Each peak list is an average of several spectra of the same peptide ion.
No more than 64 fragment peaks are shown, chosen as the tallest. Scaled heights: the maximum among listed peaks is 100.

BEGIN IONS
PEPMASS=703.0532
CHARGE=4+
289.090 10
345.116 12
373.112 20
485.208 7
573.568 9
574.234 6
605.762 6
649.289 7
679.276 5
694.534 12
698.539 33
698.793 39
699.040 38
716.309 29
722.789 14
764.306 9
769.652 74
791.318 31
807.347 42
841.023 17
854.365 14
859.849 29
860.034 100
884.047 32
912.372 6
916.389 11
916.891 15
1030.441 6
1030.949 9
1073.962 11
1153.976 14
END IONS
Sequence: C(+57.02)AGTLC(+57.02)SDILHHSC(+57.02)ERPDTC(+57.02)TYR
Confidence: confident
PTMs: carbamidomethylation on C1, carbamidomethylation on C6, carbamidomethylation on C14 and carbamidomethylation on C20
Monoisotopic mass: 2808.1836 Da
Residues the ladder does not order: C1-A2, D8-I9, C14-R16, P17-R23
Ion assignments:
- 289.09: b3+
- 485.21: b5-H2O+
- 573.57: y13+++
- 605.76: b11-H2O++
- 679.28: y10++
- 698.54: prec-H2O++++
- 698.79: prec-NH3++++
- 699.04: prec-NH3++++ iso1
- 716.31: y17+++
- 722.79: y11++
- 769.65: y18+++
- 791.32: y12++
- 807.35: y19+++
- 841.02: y20+++
- 859.85: y13++
- 860.03: y21+++
- 912.37: y7+
- 916.39: y14++
- 916.89: y14++ iso1
- 1030.44: y16++
- 1030.95: y16++ iso1
- 1073.96: y17++
- 1153.98: y18++

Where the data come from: This sample is of Zea mays origin. Fragmentation used: CID.